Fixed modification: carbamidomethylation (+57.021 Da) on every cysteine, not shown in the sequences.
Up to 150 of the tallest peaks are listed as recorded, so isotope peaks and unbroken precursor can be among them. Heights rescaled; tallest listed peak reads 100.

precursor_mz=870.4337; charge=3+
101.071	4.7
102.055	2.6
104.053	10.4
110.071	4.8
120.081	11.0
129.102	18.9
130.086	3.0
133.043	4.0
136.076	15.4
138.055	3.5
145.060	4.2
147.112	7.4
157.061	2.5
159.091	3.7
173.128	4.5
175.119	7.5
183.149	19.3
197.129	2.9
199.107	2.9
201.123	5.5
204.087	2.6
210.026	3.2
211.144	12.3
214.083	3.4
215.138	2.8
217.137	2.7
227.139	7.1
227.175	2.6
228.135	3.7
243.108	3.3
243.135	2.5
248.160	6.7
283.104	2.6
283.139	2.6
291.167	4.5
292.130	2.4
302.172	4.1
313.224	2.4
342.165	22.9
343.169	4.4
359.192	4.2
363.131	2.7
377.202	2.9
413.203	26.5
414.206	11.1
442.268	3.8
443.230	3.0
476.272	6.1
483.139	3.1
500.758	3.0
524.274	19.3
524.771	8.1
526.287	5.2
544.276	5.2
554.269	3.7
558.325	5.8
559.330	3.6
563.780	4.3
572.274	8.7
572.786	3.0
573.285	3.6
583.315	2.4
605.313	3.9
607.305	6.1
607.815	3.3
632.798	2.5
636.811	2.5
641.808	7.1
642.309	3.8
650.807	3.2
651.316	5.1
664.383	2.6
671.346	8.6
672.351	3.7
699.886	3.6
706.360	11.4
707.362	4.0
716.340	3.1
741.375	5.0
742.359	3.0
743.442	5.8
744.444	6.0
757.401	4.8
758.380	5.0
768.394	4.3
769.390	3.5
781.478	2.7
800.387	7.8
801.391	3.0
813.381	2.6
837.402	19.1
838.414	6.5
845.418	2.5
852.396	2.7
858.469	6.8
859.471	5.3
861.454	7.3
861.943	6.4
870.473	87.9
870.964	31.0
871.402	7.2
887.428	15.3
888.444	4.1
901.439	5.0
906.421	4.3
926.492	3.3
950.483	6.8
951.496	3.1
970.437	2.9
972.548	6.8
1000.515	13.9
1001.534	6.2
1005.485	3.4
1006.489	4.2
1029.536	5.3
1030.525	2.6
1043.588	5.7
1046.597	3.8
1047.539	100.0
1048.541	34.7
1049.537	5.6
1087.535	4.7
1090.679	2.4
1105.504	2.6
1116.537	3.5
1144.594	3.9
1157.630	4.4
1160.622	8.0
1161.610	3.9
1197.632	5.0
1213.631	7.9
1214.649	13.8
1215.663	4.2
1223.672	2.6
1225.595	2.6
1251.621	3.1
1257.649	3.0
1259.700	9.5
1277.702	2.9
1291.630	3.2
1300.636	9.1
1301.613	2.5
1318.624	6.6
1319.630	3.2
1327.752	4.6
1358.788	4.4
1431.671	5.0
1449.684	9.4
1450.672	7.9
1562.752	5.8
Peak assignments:
m/z 147.112: y1
m/z 248.160: y2
m/z 377.202: y3
m/z 476.272: y4
m/z 605.313: y5
m/z 706.360: y6
m/z 837.402: y7
m/z 950.483: y8
m/z 1047.539: y9
m/z 524.274: y9²⁺
m/z 1160.622: y10
m/z 861.943: y16²⁺
m/z 313.224: b3
m/z 442.268: b4
m/z 758.380: b7
m/z 887.428: b8
m/z 1000.515: b9
m/z 500.758: b9²⁺
m/z 1087.535: b10
m/z 544.276: b10²⁺
m/z 572.786: b11²⁺
m/z 1318.624: b13
m/z 1449.684: b14
m/z 1562.752: b15
m/z 129.102: y1-H2O
m/z 130.086: y1-NH3
m/z 359.192: y3-H2O
m/z 1029.536: y9-H2O
m/z 1030.525: y9-NH3
m/z 563.780: b11-H2O²⁺
m/z 607.305: b12-H2O²⁺
m/z 1300.636: b13-H2O
m/z 1301.613: b13-NH3
m/z 650.807: b13-H2O²⁺
m/z 1431.671: b14-H2O
m/z 716.340: b14-H2O²⁺
m/z 145.060: int. SG
m/z 173.128: int. LS-CO
m/z 183.149: int. IP-CO
m/z 201.123: int. LS
m/z 211.144: int. IP
m/z 215.138: int. LE-CO
m/z 243.135: int. LE
m/z 363.131: int. GSSM
m/z 443.230: int. PIMT
m/z 572.274: int. PIMTE
m/z 671.346: int. PIMTEV
m/z 101.071: immonium Q
m/z 102.055: immonium E
m/z 104.053: immonium M
m/z 524.771: y9²⁺ isotope
m/z 573.285: b11²⁺ isotope
m/z 672.351: int. PIMTEV isotope
m/z 707.362: y6 isotope
m/z 1048.541: y9 isotope
m/z 1049.537: y9 2nd isotope
m/z 1319.630: b13 isotope
Top candidate: KALEQGMELSGSSMIPIMTEVETK
ID confidence: confident
Mods: none | Precursor mass error: -0.2 ppm | Cleavages seen: 18 of 23 | Protein: V-type proton ATPase 116 kDa subunit a 4 (Atp6v0a4, Q920R6) | Protein positions: 337-360 | Taxon: Mus musculus | Observed mass: 2608.279 Da

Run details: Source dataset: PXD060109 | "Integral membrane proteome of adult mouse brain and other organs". Source species: Mus musculus. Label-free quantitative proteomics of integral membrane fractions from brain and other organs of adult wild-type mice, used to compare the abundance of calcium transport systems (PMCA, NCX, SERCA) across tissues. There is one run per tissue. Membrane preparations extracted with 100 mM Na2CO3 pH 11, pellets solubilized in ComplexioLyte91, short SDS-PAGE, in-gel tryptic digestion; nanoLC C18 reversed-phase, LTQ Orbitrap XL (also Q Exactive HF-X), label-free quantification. Proteins were digested with trypsin.